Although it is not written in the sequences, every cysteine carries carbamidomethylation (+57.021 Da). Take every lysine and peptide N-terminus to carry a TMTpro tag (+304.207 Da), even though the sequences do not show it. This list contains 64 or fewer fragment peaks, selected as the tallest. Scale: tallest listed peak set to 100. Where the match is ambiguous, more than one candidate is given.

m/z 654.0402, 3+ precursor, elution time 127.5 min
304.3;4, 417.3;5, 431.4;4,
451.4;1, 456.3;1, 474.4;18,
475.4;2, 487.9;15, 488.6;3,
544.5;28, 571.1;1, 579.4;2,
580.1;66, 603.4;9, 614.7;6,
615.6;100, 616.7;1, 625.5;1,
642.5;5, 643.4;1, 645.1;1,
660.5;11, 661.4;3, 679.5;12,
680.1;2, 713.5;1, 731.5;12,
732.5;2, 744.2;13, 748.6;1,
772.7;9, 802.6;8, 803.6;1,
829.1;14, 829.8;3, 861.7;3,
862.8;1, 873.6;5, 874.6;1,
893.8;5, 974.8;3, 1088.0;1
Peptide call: SNELLLLAAAGEGLER
ID confidence: 99%
Next best: nothing close
Modifications: only the fixed ones; Formula: C79[13C]7H147N21[15N]2O28; Intensity explained: 93%; Cleavages seen: 11 of 15; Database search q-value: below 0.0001; Taxon: Homo sapiens; Order taken from the database: S1-L5
Annotation: y2 304.3, y3 417.3, b5(2+) 431.4, y4 474.4, y4 13C 475.4, b6(2+) 487.9, b7(2+) 544.5, b8(2+) 580.1, y5 603.4, b9(2+) 615.6, y6-18 642.5, y6-18 13C 643.4, y6 660.5, y6 13C 661.4, b11(2+) 679.5, y7 731.5, y7 13C 732.5, b12(2+) 744.2, b13(2+) 772.7, y8 802.6, y8 13C 803.6, b14(2+) 829.1, b5 861.7, b5 13C 862.8, y9 873.6, y9 13C 874.6, b15(2+) 893.8, b6 974.8

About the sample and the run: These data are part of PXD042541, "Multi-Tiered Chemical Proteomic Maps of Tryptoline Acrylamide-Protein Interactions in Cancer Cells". Species sampled: Homo sapiens. Conditions of this sample: strain: Ramos; material: cells. Cleaved with trypsin. Fragmented using CID. Fragments were measured at unit resolution, so match them within 0.5 m/z.